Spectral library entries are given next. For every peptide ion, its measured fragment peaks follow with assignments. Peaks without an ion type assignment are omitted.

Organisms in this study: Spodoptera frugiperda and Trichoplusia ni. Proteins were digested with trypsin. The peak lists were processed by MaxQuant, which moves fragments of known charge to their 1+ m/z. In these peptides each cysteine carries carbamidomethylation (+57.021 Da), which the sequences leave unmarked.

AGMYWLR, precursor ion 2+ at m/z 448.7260
129.065   4 <b2> | 136.076   14 <immonium Y> | 159.092   2 <immonium W> | 175.119   22 <y1> | 260.107   3 <b3> |
271.179   3 <y2-NH3> | 288.203   11 <y2> | 322.157   2 <internal YW-CO> | 350.150   3 <internal YW> | 474.283   59 <y3> |
637.347   100 <y4> | 768.387   18 <y5> | 825.410   45 <y6>
Assignment confidence: very strong

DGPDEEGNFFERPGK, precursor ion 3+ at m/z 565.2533
120.081   36 <immonium F> | 127.087   5 <internal GP-CO> | 145.061   9 <a2> | 147.113   3 <y1> | 155.081   3 <internal GP> |
172.072   3 <internal GN> | 173.056   7 <b2> | 185.092   4 <internal PD-CO> | 213.087   15 <internal PD> | 217.081   5 <internal DE-CO> |
245.077   7 <internal DE> | 252.098   11 <b3-H2O> | 270.109   7 <b3> | 301.187   18 <y3> | 342.130   9 <internal PDE> |
367.126   9 <b4-H2O> | 385.137   4 <b4> | 433.220   3 <internal FER> | 457.290   18 <y4> | 471.173   6 <internal PDEE> |
496.164   3 <b5-H2O> | 528.198   4 <internal PDEEG> | 568.323   5 <y5-H2O> | 586.332   56 <y5> | 625.211   8 <b6-H2O> |
642.235   12 <internal PDEEGN> | 703.823   5 <y12-H2O²⁺> | 715.391   4 <y6-H2O> | 716.371   4 <y6-NH3> | 733.401   93 <y6> |
880.470   51 <y7> | 977.488   4 <y8-NH3> | 994.511   17 <y8> | 1034.506   13 <y9-NH3> | 1051.533   56 <y9> |
1162.562   19 <y10-H2O> | 1163.546   5 <y10-NH3> | 1180.575   42 <y10> | 1291.608   26 <y11-H2O> | 1309.620   27 <y11> |
1407.625   16 <y12-NH3> | 1424.646   69 <y12> | 1504.679   22 <y13-NH3> | 1521.699   100 <y13>
Assignment confidence: very strong